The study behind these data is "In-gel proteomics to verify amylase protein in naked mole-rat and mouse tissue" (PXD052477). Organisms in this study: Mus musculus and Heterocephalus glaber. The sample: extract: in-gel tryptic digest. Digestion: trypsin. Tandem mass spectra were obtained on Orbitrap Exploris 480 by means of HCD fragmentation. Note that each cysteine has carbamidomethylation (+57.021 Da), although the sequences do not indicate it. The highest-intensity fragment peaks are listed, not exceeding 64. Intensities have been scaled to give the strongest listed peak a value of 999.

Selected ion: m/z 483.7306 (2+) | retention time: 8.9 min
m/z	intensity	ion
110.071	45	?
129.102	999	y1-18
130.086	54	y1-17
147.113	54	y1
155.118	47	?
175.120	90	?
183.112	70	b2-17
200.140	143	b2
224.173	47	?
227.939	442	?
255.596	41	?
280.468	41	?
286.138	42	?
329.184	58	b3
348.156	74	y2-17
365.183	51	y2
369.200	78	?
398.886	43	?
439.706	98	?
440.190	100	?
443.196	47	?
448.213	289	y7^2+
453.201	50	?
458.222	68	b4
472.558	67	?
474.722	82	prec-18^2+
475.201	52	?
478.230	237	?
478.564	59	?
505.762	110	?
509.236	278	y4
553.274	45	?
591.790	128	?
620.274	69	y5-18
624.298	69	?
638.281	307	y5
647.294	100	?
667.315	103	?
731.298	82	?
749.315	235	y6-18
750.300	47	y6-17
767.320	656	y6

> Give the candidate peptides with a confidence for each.
* AKEEGSW[Dioxidation]K (90%)